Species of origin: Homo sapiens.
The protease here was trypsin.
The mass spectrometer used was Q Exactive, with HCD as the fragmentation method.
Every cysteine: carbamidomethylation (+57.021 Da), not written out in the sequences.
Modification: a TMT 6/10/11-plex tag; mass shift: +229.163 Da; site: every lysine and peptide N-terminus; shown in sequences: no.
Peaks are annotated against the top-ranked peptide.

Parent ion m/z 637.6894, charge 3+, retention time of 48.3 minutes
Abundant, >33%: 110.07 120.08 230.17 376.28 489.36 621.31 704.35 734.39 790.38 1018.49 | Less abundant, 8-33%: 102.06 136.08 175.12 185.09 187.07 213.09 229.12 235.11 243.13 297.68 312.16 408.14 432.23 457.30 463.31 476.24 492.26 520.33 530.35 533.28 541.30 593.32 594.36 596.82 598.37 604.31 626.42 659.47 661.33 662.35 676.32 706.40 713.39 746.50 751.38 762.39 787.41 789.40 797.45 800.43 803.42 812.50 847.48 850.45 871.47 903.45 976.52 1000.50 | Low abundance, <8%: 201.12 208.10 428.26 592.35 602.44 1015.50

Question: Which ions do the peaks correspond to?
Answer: 376.28 -> y1, 489.36 -> y2, 602.44 -> y3, 659.47 -> y4, 746.50 -> y5, 432.23 -> b2, 533.28 -> b3, 604.31 -> b4, 661.33 -> b5, 790.38 -> b6, 1018.49 -> b8, 762.39 -> a6, 102.06 -> imm. E, 120.08 -> imm. F, 230.17 -> cleaved tag

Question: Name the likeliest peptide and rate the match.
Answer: {"SDTAGELDFSGLLK": 0.99}

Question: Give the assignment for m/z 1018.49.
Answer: m/z 1018.49 is identified as b8, representing the first 8 residues (SDTAGELD), charge 1+.

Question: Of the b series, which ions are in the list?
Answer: b2, b3, b4, b5, b6 and b8.

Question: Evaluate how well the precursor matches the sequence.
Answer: The deviation from the calculated m/z of 637.6874 is +3.2 ppm.

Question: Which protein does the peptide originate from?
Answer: Myosin-binding protein C, fast-type (MYBPC2, Q14324), residues 176 to 189.